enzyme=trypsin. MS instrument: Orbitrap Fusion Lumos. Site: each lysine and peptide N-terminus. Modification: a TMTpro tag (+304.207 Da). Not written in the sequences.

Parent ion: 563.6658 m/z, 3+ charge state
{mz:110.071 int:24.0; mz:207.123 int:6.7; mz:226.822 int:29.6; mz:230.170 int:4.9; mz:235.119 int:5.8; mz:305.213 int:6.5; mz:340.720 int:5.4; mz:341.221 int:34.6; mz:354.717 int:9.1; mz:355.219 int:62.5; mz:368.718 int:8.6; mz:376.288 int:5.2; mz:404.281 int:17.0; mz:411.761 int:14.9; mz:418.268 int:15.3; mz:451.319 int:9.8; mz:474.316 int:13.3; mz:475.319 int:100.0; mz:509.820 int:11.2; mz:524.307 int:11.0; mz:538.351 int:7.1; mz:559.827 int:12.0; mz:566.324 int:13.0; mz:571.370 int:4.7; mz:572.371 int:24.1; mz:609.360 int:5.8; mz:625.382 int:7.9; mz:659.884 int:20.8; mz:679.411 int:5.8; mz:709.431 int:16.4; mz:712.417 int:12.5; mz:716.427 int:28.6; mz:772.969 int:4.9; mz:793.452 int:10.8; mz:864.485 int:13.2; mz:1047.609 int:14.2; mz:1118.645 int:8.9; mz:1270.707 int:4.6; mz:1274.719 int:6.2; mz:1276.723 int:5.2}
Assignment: GFGIGGAISSSK
Confidence in the match: very likely
Mods: only the fixed ones
Calculated mass: 1687.9754 Da
Bond coverage: 8 of 11
Peak identities:
y1	451.319
y2	538.351
y3	625.382
y4	712.417
b3	566.324
b4	679.411
b6	793.452
b7	864.485
whole tag	305.213